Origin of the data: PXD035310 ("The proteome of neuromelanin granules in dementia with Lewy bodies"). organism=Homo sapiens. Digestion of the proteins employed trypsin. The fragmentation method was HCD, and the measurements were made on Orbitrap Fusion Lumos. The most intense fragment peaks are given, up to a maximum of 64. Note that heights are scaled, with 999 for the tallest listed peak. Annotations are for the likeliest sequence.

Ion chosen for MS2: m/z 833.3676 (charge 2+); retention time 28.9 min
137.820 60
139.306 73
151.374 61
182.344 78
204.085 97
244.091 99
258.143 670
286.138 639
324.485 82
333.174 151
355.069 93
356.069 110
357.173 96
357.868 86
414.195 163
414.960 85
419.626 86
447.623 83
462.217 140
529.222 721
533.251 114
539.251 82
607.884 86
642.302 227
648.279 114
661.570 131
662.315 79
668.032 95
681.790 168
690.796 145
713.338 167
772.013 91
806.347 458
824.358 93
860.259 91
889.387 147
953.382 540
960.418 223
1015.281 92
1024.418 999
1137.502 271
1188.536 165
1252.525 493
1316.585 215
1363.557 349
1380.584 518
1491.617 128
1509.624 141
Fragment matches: internal QD = 244.091, a2 = 258.143, b2 = 286.138, y3 = 333.174, internal QDL = 357.173, b3 = 414.195, y4 = 462.217, b4 = 529.222, y5 = 533.251, b5 = 642.302, y6 = 648.279, y13-H2O^2 = 681.790, y13^2 = 690.796, b6 = 713.338, y8 = 806.347, precursor-H2O^2 = 824.358, y9-CH4SO = 889.387, y9 = 953.382, y10-CH4SO = 960.418, y10 = 1024.418, y11 = 1137.502, y12-CH4SO = 1188.536, y12 = 1252.525, y13-CH4SO = 1316.585, y13-NH3 = 1363.557, y13 = 1380.584, y14-H2O = 1491.617, y14 = 1509.624
Hits:
1. (cam)-VEQDLAM(ox)GTDAEGEK | 0.75
Neutral mass: 1664.721 Da